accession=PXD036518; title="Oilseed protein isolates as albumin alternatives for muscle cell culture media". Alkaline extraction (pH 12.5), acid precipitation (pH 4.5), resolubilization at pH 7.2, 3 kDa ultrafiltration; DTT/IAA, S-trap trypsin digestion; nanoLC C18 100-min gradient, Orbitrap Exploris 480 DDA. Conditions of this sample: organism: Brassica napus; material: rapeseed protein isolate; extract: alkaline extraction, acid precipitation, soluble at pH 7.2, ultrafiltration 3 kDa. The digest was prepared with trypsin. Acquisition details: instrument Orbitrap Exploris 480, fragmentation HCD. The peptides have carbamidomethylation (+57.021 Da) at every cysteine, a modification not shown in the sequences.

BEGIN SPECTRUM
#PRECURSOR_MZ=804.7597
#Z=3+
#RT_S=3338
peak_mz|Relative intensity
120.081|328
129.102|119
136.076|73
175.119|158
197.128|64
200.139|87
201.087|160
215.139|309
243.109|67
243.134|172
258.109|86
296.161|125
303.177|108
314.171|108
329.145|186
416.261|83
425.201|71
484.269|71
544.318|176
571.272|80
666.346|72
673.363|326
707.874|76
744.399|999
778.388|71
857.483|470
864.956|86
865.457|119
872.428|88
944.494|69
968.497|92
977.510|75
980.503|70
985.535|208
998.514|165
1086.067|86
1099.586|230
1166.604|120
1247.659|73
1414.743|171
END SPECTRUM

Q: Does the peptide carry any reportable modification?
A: No, nothing to report.

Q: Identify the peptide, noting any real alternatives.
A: ELAEQIAKDPAFNQLAEQLQR
Posterior probability: 99%
Could also be: none

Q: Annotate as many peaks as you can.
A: y1 at 175.119, y2 at 303.177, y3 at 416.261, y4 at 544.318, y5 at 673.363, y6 at 744.399, y7 at 857.483, y8 at 985.535, y9 at 1099.586, y12 at 1414.743, y12^2+ at 707.874, y15^2+ at 864.956, b2 at 243.134, b3 at 314.171, b5 at 571.272, b9 at 998.514, b11 at 1166.604, b14^2+ at 778.388, y8-H2O^2+ at 484.269, b3-H2O at 296.161, b4-H2O at 425.201, b6-H2O at 666.346, b9-H2O at 980.503, a2 at 215.139, int AK at 200.139, int AE at 201.087, int NQ at 243.109, int EQ at 258.109, int AEQ at 329.145, immonium F at 120.081, y15^2+ isotope at 865.457